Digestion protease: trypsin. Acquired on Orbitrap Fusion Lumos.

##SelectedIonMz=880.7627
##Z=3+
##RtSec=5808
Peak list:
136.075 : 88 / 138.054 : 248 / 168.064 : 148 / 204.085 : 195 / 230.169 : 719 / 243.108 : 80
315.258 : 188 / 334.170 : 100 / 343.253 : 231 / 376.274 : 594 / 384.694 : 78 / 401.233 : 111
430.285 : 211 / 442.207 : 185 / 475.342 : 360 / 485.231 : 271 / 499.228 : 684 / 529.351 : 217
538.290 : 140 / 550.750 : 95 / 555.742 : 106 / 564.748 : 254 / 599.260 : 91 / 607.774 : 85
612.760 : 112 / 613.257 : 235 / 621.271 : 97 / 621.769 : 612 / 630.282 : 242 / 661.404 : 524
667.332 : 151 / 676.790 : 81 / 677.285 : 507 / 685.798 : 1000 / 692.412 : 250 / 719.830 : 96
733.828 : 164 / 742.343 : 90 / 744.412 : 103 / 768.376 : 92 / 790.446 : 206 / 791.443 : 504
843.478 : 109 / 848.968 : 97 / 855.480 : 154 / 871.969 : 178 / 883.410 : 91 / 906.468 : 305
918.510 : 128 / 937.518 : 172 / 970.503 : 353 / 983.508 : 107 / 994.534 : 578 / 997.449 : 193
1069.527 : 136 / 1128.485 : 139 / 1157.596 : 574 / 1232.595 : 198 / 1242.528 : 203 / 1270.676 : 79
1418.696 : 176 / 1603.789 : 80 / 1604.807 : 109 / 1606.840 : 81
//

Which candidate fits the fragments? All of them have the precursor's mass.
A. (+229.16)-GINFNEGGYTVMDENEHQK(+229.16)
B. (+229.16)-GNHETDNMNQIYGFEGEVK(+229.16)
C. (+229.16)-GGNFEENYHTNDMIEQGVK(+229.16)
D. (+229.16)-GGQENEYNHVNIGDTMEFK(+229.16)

B fits best.

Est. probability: 0.99
What each peak is: 136.075 imm Y; 230.169 whole tag; 243.108 int(NQ); 334.170 b4²⁺; 376.274 y1; 384.694 b5²⁺; 401.233 b2; 442.207 b6²⁺; 475.342 y2; 499.228 b7²⁺; 538.290 b3; 555.742 b8-H2O²⁺; 564.748 b8²⁺; 612.760 b9-H2O²⁺; 613.257 b9-NH3²⁺; 621.769 b9²⁺; 661.404 y4; 667.332 b4; 676.790 b10-H2O²⁺; 677.285 b10-NH3²⁺; 685.798 b10²⁺; 733.828 b11-NH3²⁺; 742.343 b11²⁺; 768.376 b5; 790.446 y5; 883.410 b6; 937.518 y6; 994.534 y7; 997.449 b7; 1128.485 b8; 1157.596 y8; 1242.528 b9; 1270.676 y9